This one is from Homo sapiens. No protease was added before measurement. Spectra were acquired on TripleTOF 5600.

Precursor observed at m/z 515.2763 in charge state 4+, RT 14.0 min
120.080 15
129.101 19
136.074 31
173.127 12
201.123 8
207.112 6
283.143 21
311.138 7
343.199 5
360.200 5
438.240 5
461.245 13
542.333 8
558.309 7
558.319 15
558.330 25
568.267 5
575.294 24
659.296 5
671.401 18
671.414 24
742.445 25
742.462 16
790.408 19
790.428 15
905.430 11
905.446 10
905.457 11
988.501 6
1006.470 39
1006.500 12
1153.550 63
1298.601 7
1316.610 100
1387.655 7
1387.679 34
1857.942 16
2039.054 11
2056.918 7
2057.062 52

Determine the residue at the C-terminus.
Q, glutamine.

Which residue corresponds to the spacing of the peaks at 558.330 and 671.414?
Subtraction gives 113.084, which matches the residue mass of leucine or isoleucine (L/I) (113.084).

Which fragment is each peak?
1316.610 = y(11) | 1153.550 = y(10) | 136.074 = imm Y | 742.445 = b(7) | 558.330 = b(5) | 575.294 = y(5) | 671.414 = b(6) | 283.143 = YF-CO internal | 790.408 = y(7) | 1857.942 = y(16) | 120.080 = imm F | 461.245 = y(4) | 173.127 = a(2) | 1006.500 = y(9) | 905.446 = y(8) | 201.123 = b(2) | 1298.601 = y(11)-H2O | 311.138 = YF internal | 1387.655 = y(12) | 988.501 = y(9)-H2O | 568.267 = y(10)-H2O^2 | 360.200 = y(3) | 343.199 = y(6)-H2O^2

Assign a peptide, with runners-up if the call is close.
SLKTQLAYFTDSKNTGRQ, very high, 99%